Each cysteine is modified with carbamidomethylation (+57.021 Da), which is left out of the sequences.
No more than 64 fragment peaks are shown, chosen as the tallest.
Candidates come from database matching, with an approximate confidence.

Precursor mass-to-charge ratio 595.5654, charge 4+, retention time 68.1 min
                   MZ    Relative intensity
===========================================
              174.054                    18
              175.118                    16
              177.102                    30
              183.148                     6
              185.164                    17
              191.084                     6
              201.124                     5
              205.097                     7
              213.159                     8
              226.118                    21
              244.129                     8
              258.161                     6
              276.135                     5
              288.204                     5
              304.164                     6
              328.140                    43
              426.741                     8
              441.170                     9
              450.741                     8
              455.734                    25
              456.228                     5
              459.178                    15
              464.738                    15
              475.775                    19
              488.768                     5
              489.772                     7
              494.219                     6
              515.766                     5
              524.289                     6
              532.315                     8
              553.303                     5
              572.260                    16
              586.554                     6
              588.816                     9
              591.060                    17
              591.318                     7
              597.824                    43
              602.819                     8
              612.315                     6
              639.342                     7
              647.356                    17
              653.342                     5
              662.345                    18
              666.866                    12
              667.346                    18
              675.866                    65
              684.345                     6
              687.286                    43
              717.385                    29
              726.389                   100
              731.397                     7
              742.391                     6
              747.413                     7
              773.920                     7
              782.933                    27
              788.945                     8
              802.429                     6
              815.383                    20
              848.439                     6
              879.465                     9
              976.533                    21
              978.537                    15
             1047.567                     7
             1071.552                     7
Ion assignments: internal-DK at 244.129; internal-GVF at 304.164; b2 at 328.140; b3-H2O at 441.170; b7-H2O(2+) at 455.734; b7-NH3(2+) at 456.228; b3 at 459.178; b7(2+) at 464.738; y9(2+) at 488.768; y10(2+) at 524.289; b4 at 572.260; y11-H2O(2+) at 588.816; p-H2O(4+) at 591.060; y11(2+) at 597.824; y12(2+) at 647.356; y13-H2O(2+) at 666.866; y13-NH3(2+) at 667.346; y13(2+) at 675.866; b5 at 687.286; y14-H2O(2+) at 717.385; y14(2+) at 726.389; y15-H2O(2+) at 773.920; y15(2+) at 782.933; b6 at 815.383; y9 at 976.533; y10 at 1047.567
Best hit: HW(+3.99)MLDKLTGVFAPRPSTGPHK
Est. probability: 0.90
Competing matches: -
Monoisotopic mass: 2378.2318 Da; Backbone bonds with an ion: 11 of 20; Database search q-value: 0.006; Organism: Mus musculus; Residues the ladder does not order: H1-W2, P13-K21

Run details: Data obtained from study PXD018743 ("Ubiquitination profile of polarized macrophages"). The material is from Mus musculus. Sample details: material: macrophages; treatment: lipopolysaccharide; extract: K-ε-GG ubiquitin remnant peptide enrichment. Proteins were cut into peptides with trypsin. Note that the data were acquired on Q Exactive with HCD fragmentation.